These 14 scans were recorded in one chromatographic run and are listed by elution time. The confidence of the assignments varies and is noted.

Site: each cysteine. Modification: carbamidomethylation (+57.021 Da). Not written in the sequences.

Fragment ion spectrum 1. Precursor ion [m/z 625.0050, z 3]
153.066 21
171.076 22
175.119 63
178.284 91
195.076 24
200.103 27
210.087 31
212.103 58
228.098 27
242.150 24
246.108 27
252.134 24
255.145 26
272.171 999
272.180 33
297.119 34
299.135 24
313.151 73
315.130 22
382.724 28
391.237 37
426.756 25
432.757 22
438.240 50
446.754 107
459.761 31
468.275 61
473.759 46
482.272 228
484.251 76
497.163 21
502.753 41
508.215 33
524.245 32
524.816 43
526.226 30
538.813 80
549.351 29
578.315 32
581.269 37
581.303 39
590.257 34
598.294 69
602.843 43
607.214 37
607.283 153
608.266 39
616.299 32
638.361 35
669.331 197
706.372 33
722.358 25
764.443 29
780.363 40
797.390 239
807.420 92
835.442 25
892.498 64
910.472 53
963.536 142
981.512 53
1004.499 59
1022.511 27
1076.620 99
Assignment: KIVAHGSAQALQANPDPR
Posterior probability: 99%
Peaks accounted for: y1 (175.119), y2 (272.171), y4 (484.251), y5 (598.294), y6 (669.331), y7 (797.390), y8 (910.472), y9 (981.512), b5 (549.351), b8 (764.443), b8++ (382.724), b9 (892.498), b9++ (446.754), b10 (963.536), b10++ (482.272), b11 (1076.620), b11++ (538.813), b12++ (602.843), b13++ (638.361), y2-NH3 (255.145), y5-NH3 (581.269), y7-NH3 (780.363), y14-H2O++ (722.358), b9-NH3++ (438.240), b10-NH3++ (473.759), int. AQ (200.103), int. NP (212.103), int. LQ (242.150)

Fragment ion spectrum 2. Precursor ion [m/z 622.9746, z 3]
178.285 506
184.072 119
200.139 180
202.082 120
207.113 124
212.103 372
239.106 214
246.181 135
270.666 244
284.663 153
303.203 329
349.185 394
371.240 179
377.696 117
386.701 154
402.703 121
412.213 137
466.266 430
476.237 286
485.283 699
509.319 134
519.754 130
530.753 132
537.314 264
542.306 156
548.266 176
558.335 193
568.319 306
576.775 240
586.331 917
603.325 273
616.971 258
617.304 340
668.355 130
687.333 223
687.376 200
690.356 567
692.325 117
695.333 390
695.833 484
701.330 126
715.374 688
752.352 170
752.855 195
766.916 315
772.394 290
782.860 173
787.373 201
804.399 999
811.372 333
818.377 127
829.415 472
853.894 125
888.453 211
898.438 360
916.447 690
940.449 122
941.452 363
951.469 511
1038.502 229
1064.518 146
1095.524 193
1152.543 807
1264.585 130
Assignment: RITNTEGGSFNSHYGVK
Posterior probability: 99%
Peaks accounted for: y2 (246.181), y3 (303.203), y4 (466.266), y5 (603.325), y6 (690.356), y7 (804.399), y7++ (402.703), y8 (951.469), y8++ (476.237), y9 (1038.502), y9++ (519.754), y10 (1095.524), y10++ (548.266), y11 (1152.543), y11++ (576.775), b3 (371.240), b4 (485.283), b5 (586.331), b6 (715.374), b7 (772.394), b7++ (386.701), b8 (829.415), b9 (916.447), b12 (1264.585), b13++ (701.330), b14++ (782.860), b15++ (811.372), y7-NH3 (787.373), b5-H2O (568.319), b5-H2O++ (284.663), b6-H2O++ (349.185), b7-H2O++ (377.696), b9-H2O (898.438), b13-H2O++ (692.325), a5 (558.335), a6 (687.376), a9 (888.453), prec-H2O+++ (616.971), prec-NH3+++ (617.304), int. NS-H2O (184.072), int. NS (202.082)

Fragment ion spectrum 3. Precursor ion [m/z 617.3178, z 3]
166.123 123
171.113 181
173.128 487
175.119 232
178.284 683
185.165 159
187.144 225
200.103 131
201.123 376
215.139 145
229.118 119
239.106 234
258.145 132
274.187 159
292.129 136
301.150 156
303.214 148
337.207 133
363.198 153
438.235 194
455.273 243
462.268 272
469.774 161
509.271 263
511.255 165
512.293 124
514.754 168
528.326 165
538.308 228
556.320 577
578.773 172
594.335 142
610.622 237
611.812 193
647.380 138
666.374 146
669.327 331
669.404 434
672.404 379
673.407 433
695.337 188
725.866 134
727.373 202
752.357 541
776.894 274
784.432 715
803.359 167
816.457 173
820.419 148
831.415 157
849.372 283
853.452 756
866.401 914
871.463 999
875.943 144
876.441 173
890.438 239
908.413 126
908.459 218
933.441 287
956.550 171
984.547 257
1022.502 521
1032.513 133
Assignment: RVAQTLDSINGGEAYQK
Posterior probability: 99%
Peaks accounted for: y3 (438.235), y4 (509.271), y6 (695.337), y7 (752.357), y8 (866.401), b4 (455.273), b5 (556.320), b6 (669.404), b7 (784.432), b8 (871.463), b9 (984.547), y2-NH3 (258.145), y8-NH3 (849.372), b5-H2O (538.308), b8-H2O (853.452), a5 (528.326), a9 (956.550), int. AQT (301.150)

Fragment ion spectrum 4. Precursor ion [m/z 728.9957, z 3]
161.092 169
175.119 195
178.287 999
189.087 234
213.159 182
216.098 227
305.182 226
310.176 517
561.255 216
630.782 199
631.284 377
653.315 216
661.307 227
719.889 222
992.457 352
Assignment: unidentified

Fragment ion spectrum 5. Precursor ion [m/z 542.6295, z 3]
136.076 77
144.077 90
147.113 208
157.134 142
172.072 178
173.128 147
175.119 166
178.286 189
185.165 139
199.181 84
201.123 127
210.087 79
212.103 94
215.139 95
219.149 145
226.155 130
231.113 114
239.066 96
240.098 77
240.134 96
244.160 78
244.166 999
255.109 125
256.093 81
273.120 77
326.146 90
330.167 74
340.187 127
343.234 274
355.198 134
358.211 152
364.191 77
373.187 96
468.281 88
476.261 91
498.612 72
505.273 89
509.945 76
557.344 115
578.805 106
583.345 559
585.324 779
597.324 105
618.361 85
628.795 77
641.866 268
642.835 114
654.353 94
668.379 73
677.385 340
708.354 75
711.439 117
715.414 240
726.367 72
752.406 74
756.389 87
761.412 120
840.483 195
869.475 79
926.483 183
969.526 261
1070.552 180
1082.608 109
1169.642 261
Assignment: NGTAISLEEKPLEPK
Posterior probability: 99%
Peaks accounted for: y1 (147.113), y2 (244.166), y5 (583.345), y6 (711.439), y7 (840.483), y8 (969.526), y9 (1082.608), y10 (1169.642), y10++ (585.324), y11++ (641.866), y12++ (677.385), b2 (172.072), b3 (273.120), y2-H2O (226.155), y3-H2O (355.198), y4-H2O (468.281), y8-H2O++ (476.261), y12-H2O++ (668.379), b3-H2O (255.109), b3-NH3 (256.093), b4-H2O (326.146), a2 (144.077), int. IS-CO (173.128), int. IS (201.123), int. SLE (330.167), int. PLE (340.187)

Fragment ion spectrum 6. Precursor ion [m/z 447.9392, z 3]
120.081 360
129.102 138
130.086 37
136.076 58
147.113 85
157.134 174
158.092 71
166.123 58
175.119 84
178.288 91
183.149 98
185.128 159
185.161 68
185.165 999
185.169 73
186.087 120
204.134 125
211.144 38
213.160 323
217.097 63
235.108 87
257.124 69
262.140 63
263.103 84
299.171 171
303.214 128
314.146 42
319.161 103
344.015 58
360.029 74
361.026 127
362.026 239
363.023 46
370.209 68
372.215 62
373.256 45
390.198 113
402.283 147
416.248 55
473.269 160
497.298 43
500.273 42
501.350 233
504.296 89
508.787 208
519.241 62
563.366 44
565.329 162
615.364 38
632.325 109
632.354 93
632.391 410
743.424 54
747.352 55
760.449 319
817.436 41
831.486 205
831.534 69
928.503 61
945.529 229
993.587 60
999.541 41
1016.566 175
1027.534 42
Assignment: LVLANAQMVVRK
Posterior probability: 99%
Peaks accounted for: y1 (147.113), y2 (303.214), y3 (402.283), y4 (501.350), y5 (632.391), y6 (760.449), y7 (831.486), y7++ (416.248), y8 (945.529), y8++ (473.269), y9 (1016.566), y9++ (508.787), y10++ (565.329), b2 (213.160), y1-H2O (129.102), y1-NH3 (130.086), y5-NH3 (615.364), y6-NH3 (743.424), y6-NH3++ (372.215), y8-NH3 (928.503), y9-NH3 (999.541), y9-NH3++ (500.273), a2 (185.165), int. LA-CO (157.134), int. AN-CO (158.092), int. LA (185.128), int. AN (186.087), int. ANA (257.124), int. LAN (299.171), int. NAQ (314.146), int. LANA (370.209)

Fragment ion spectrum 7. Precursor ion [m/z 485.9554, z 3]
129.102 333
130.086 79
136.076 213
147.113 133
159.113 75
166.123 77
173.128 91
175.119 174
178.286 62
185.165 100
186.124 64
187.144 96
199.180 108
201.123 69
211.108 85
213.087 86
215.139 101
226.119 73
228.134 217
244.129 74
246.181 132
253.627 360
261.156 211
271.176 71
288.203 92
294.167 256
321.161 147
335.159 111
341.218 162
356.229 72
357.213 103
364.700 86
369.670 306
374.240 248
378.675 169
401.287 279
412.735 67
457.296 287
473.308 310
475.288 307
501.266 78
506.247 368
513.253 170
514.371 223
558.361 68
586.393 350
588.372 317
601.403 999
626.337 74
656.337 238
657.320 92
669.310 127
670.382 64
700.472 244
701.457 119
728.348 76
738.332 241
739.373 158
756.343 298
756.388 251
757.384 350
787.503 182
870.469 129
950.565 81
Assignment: VLRDGDTLLVQVK
Posterior probability: 99%
Peaks accounted for: y1 (147.113), y2 (246.181), y3 (374.240), y4 (473.308), y5 (586.393), b6 (656.337), b7 (757.384), b8 (870.469), y1-H2O (129.102), y1-NH3 (130.086), y3-H2O (356.229), y3-NH3 (357.213), y12-NH3++ (670.382), b7-H2O (739.373), a2 (185.165), int. LVQ (341.218)

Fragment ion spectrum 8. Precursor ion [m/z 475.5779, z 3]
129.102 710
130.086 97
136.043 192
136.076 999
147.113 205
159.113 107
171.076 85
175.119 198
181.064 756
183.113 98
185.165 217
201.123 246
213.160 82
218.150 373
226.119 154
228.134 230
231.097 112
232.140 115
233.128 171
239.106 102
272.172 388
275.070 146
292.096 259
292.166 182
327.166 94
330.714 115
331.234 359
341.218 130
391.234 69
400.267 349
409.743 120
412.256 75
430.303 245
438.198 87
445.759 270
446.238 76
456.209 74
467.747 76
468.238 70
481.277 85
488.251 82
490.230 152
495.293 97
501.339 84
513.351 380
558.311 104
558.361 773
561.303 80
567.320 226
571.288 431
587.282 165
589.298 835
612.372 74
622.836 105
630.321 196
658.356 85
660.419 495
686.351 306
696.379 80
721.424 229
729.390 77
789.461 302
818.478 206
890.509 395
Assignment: no confident match

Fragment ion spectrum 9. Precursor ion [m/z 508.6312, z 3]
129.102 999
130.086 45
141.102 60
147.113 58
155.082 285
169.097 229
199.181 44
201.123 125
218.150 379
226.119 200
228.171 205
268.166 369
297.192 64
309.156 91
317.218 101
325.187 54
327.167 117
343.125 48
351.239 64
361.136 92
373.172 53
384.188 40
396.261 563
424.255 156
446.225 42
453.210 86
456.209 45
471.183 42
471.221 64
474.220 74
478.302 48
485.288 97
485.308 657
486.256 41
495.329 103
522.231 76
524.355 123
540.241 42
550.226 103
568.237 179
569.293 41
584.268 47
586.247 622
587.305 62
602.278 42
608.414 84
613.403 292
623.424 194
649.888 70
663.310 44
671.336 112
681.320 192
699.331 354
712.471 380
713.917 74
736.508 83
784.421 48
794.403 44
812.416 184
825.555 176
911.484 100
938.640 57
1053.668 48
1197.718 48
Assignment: KVPGLILNLLNDTN
Posterior probability: 35%
Peaks accounted for: b2 (228.171), b5 (495.329), b6 (608.414), y6-H2O (671.336), b5-NH3 (478.302)

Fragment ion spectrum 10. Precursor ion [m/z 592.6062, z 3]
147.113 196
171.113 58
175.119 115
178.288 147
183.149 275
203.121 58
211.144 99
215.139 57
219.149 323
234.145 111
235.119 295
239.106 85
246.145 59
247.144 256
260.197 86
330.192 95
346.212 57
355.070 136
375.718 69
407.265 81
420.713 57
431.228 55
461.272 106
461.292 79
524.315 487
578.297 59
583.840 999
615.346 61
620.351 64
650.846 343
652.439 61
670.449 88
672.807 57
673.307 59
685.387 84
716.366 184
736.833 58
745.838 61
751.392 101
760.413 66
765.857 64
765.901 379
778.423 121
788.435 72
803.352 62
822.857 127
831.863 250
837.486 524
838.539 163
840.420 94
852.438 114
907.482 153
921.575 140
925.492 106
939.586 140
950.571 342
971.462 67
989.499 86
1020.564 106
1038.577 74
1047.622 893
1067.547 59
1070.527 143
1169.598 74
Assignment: LGDEQEDHTMNAFLR
Posterior probability: 90%
Peaks accounted for: y1 (175.119), y5 (620.351), y6 (751.392), y7 (852.438), y8 (989.499), y12++ (745.838), y13++ (803.352), y14++ (831.863), b2 (171.113), y11-NH3++ (672.807), y12-H2O++ (736.833), y14-H2O++ (822.857), y11-NH3++ M+1 (673.307)

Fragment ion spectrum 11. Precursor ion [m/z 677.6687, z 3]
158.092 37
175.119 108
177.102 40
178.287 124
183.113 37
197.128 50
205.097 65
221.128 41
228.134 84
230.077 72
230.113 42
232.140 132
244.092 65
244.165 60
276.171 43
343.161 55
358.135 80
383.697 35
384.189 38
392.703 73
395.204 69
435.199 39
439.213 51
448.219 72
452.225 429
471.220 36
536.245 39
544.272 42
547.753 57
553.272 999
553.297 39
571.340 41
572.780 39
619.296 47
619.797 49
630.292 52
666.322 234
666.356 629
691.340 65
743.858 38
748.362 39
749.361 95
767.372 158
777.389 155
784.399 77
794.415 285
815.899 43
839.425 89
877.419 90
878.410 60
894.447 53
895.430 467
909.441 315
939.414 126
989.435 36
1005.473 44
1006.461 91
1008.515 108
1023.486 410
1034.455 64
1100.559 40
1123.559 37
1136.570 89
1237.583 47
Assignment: FGFKGETQINDQLTGYGR
Posterior probability: 99%
Peaks accounted for: y1 (175.119), y2 (232.140), y3 (395.204), y4 (452.225), y5 (553.272), y6 (666.356), y7 (794.415), y8 (909.441), y9 (1023.486), y10 (1136.570), b2 (205.097), b6 (666.322), b7 (767.372), b7++ (384.189), b8 (895.430), b8++ (448.219), b9 (1008.515), b11 (1237.583), b11++ (619.296), y1-NH3 (158.092), y4-NH3 (435.199), y5-NH3 (536.245), y7-NH3 (777.389), y9-H2O (1005.473), y9-NH3 (1006.461), b7-H2O (749.361), b8-H2O (877.419), b8-NH3 (878.410), b8-H2O++ (439.213), a2 (177.102), int. IN (228.134), int. ND (230.077), int. TQ (230.113), int. DQ (244.092), int. FK (276.171), int. IND (343.161), int. NDQ (358.135), int. QIND (471.220), b11++ M+1 (619.797)

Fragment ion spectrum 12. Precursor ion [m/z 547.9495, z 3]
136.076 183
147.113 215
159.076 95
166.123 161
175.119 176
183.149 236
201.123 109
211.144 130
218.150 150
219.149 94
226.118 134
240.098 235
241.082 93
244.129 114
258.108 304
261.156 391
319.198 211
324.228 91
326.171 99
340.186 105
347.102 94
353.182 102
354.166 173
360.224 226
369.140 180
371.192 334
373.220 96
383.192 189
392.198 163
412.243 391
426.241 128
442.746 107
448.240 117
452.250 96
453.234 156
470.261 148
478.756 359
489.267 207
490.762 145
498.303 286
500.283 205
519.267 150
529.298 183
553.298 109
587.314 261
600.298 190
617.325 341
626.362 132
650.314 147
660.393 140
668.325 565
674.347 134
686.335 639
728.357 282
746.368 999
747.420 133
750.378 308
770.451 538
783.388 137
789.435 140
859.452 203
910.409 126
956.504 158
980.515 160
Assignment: QEIVTDPLEQEVNK
Posterior probability: 99%
Peaks accounted for: y1 (147.113), y2 (261.156), y3 (360.224), y4 (489.267), y5 (617.325), y6 (746.368), y7 (859.452), y8 (956.504), y8++ (478.756), b2 (258.108), b3 (371.192), b4 (470.261), b6 (686.335), b7 (783.388), y2-NH3 (244.129), y5-NH3 (600.298), y6-H2O (728.357), b2-H2O (240.098), b2-NH3 (241.082), b3-H2O (353.182), b3-NH3 (354.166), b4-H2O (452.250), b4-NH3 (453.234), b5-H2O (553.298), b6-H2O (668.325), int. PL-CO (183.149), int. VT (201.123), int. PL (211.144), int. DPL (326.171), int. PLE (340.186)

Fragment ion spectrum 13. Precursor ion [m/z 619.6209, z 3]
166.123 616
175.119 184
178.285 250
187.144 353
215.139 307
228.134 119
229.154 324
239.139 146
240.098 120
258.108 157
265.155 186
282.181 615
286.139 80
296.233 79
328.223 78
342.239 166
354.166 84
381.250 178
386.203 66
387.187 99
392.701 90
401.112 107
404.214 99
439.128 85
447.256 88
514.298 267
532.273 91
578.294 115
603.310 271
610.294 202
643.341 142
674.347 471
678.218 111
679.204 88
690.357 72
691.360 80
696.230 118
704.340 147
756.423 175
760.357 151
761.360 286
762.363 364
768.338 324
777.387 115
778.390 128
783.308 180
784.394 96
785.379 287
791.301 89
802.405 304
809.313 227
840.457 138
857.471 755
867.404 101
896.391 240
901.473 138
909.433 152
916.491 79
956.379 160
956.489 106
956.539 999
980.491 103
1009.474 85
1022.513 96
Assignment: QECYDLFVQAAQQEK
Posterior probability: 99%
Peaks accounted for: y3 (404.214), y4 (532.273), y5 (603.310), y6 (674.347), y7 (802.405), y8 (901.473), b2 (258.108), b5 (696.230), b6 (809.313), b7 (956.379), y3-H2O (386.203), y3-NH3 (387.187), y7-H2O (784.394), y7-NH3 (785.379), y7-H2O++ (392.701), b2-H2O (240.098), b3-NH3 (401.112), b5-H2O (678.218), b5-NH3 (679.204), b6-H2O (791.301), int. CYD (439.128)

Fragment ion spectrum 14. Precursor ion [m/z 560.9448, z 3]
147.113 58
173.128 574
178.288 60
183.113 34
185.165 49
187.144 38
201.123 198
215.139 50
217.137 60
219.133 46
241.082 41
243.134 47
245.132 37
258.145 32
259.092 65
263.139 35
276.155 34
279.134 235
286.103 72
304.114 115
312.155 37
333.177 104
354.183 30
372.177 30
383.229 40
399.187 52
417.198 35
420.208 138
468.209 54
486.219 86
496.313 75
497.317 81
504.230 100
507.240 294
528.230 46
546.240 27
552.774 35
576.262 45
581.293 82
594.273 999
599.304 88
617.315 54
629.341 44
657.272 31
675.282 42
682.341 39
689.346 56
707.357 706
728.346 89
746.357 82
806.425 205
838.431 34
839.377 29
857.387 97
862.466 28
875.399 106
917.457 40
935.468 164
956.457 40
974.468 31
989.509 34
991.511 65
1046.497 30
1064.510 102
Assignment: SLSDTLEEVLSSSGEK
Posterior probability: 99%
Peaks accounted for: y1 (147.113), y2 (276.155), y3 (333.177), y4 (420.208), y5 (507.240), y6 (594.273), y7 (707.357), y7++ (354.183), y8 (806.425), y9 (935.468), y10 (1064.510), b2 (201.123), b5 (504.230), b6 (617.315), b7 (746.357), b8 (875.399), b9 (974.468), y2-H2O (258.145), y6-H2O (576.262), y7-H2O (689.346), y9-H2O (917.457), y10-H2O (1046.497), b2-H2O (183.113), b5-H2O (486.219), b6-H2O (599.304), b7-H2O (728.346), b8-H2O (857.387), b9-H2O (956.457), a2 (173.128), int. TL-CO (187.144), int. TL (215.139), int. EE-H2O (241.082), int. LE (243.134), int. EE (259.092), int. SDT-H2O (286.103), int. SDT (304.114), int. LEE (372.177), int. LSDT (417.198)

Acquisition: Source organism: Escherichia coli. Sample details: run type: fraction series; strain: K12; material: affinity pull-down eluate from cell lysate; genotype: SPA-tagged nusG; treatment: anti-FLAG pull-down, bait NusG; extract: sulfo-SDA crosslinked tryptic peptides, peptide size exclusion fraction; fraction: SEC fraction 10. Enzyme used for proteolysis: trypsin. Source instrument: Orbitrap Fusion Lumos.